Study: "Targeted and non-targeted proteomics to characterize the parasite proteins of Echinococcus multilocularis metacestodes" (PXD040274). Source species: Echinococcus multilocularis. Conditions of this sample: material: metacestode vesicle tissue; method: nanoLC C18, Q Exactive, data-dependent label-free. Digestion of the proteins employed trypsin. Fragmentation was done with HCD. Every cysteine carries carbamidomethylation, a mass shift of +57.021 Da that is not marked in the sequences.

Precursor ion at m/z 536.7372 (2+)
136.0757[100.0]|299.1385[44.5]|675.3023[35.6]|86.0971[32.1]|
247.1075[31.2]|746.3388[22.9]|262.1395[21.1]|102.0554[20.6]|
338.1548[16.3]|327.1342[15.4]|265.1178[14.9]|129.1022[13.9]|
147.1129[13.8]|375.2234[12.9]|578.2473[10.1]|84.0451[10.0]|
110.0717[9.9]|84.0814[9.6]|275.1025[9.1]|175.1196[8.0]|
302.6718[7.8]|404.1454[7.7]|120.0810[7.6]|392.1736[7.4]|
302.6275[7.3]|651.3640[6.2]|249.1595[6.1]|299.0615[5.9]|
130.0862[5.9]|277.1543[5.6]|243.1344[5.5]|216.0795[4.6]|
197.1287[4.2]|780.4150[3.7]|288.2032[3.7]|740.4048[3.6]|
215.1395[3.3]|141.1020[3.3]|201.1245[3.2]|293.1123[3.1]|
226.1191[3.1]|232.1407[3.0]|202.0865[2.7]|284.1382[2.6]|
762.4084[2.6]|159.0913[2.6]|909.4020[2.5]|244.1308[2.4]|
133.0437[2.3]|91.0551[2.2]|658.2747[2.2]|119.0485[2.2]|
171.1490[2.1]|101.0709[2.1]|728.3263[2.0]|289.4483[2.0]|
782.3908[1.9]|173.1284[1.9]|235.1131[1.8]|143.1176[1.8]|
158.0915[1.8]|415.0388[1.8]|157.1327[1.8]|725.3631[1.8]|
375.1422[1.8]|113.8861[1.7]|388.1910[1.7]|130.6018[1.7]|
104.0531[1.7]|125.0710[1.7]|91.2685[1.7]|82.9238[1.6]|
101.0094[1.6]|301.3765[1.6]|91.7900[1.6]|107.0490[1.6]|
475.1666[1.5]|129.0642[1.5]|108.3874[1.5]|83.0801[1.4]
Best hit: YYAPWCGR [0.99]
PTMs: only the fixed ones
Calculated monoisotopic mass: 1071.4596 Da
Mass error: +0.2 ppm
Explained intensity: 44%
Cleavages seen: 7 of 7
Species: Echinococcus multilocularis
Stretches of unproven order: none
Annotation: 133.0437 (immonium C(cam)), 136.0757 (immonium Y), 158.0915 (y1-17), 159.0913 (immonium W), 175.1196 (y1), 232.1407 (y2), 284.1382 (internal PW), 299.1385 (a2), 327.1342 (b2), 338.1548 (y5(2+)), 375.1422 (y3-17), 392.1736 (y3), 578.2473 (y4), 658.2747 (y5-17), 675.3023 (y5), 746.3388 (y6), 909.4020 (y7)